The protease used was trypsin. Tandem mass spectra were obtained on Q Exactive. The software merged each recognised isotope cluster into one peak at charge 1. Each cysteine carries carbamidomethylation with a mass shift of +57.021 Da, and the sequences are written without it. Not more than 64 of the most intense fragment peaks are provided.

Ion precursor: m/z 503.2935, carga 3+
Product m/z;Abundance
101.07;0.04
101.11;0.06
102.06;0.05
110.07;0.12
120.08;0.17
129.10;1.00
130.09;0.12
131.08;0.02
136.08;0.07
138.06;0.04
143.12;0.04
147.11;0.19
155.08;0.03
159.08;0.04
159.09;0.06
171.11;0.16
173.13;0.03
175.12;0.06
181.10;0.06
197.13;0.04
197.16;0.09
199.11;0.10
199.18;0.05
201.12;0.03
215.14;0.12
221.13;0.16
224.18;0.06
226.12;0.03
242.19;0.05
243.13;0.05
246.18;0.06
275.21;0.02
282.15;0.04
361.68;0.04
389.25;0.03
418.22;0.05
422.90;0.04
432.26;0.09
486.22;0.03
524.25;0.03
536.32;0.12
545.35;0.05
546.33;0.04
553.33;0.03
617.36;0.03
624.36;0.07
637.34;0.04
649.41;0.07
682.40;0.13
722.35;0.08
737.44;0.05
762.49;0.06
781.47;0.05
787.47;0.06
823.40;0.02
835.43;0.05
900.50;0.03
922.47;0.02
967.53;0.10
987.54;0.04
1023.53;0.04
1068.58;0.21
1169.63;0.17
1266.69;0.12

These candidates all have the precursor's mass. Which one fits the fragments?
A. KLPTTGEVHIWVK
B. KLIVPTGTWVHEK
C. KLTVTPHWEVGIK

Choice A (KLPTTGEVHIWVK). The matched b and y ions number 11 for A, 3 for B and 3 for C.

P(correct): 0.99
Peaks accounted for: 147.11 y1 +K | 246.18 y2 +V | 432.26 y3 +W | 545.35 y4 +I | 682.40 y5 +H | 781.47 y6 +V | 967.53 y8 +GE | 1068.58 y9 +T | 1169.63 y10 +T | 1266.69 y11 +P | 422.90 y11+++ | 242.19 b2 +KL | 129.10 y1-H2O | 130.09 y1-NH3 | 224.18 b2-H2O | 101.11 a1 | 486.22 int PTTGE | 102.06 immonium E | 110.07 immonium H | 159.09 immonium W